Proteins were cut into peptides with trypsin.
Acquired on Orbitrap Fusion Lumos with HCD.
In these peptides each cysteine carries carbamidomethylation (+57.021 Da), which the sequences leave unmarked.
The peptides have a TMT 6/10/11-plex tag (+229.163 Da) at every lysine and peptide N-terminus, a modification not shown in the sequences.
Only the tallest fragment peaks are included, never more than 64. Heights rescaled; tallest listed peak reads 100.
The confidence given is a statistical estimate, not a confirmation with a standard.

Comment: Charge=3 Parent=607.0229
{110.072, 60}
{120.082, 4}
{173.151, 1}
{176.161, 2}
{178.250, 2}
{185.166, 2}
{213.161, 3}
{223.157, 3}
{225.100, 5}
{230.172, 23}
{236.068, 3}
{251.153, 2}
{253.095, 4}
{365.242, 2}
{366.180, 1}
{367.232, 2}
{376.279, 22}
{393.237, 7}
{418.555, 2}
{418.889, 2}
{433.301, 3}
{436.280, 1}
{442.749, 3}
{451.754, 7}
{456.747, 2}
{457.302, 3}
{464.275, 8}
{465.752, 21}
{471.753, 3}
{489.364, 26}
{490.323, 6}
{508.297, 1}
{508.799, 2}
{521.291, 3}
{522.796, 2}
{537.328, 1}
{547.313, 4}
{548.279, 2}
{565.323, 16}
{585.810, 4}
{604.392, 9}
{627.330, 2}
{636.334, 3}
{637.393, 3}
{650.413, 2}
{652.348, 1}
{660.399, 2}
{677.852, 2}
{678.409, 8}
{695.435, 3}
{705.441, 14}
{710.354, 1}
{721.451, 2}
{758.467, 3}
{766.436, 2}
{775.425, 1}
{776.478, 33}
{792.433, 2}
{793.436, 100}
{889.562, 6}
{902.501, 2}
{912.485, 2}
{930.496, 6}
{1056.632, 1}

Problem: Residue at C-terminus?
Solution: K, lysine.

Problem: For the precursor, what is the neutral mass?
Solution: A neutral mass of 1818.047 Da follows from (m/z − 1.00728) × 3.

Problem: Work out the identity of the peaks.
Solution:
immonium H	110.072
int HI-CO	223.157
int DH-CO	225.100
tag ion	230.172
int HI	251.153
int DH	253.095
a1	365.242
int IDH	366.180
y1	376.279
b1	393.237
a2	436.280
b6-H2O^2	456.747
b2	464.275
b6^2	465.752
y2	489.364
a3	537.328
b3-H2O	547.313
b3	565.323
y3	604.392
a4	650.413
b4-H2O	660.399
b4	678.409
y4	705.441
y5-H2O	758.467
b5-H2O	775.425
y5	776.478
b5	793.436
y6	889.562
a6	902.501
b6-H2O	912.485
b6	930.496

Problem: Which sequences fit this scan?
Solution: YATIDHIATDIK [99%]

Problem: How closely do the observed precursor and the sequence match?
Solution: Against the calculated m/z of 607.0170, the error is +9.7 ppm.

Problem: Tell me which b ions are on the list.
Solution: b1, b2, b3, b4, b5 and b6.

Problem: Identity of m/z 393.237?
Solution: m/z 393.237: b1, the first residue (Y), charge 1+.

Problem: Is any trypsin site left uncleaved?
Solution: No, none.